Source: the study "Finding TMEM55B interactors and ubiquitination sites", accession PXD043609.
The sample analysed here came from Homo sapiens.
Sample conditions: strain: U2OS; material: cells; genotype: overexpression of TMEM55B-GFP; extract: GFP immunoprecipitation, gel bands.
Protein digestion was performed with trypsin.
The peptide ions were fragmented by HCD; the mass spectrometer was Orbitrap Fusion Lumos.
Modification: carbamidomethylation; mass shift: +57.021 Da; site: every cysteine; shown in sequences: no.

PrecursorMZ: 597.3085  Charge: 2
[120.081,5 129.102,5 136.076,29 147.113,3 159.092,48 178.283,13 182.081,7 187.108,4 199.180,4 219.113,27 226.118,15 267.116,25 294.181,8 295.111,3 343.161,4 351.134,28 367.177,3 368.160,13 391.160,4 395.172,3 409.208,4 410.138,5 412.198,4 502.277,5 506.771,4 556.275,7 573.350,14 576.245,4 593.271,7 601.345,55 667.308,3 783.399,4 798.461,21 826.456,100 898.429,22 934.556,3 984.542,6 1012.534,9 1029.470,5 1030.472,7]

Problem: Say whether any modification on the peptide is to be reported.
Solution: Nope.

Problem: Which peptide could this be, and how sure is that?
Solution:
* RPTFVPQWY	98%

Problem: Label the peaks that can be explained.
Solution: y1 182.081, y2 368.160, y4 593.271, b4 502.277, b5 601.345, b7 826.456, b8 1012.534, b8²⁺ 506.771, y4-NH3 576.245, a5 573.350, a7 798.461, a8 984.542, PQ internal 226.118, PQW internal 412.198, imm F 120.081, imm Y 136.076, imm W 159.092

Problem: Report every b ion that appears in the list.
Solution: b4, b5, b7 and b8.

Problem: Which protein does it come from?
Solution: Zinc finger CCCH-type antiviral protein 1 (ZC3HAV1, Q7Z2W4), residues 682 to 690.

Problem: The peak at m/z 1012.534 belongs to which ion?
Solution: Identity of m/z 1012.534: b8 - the first 8 residues (RPTFVPQW), charge 1+.

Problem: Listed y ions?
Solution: y1, y2 and y4.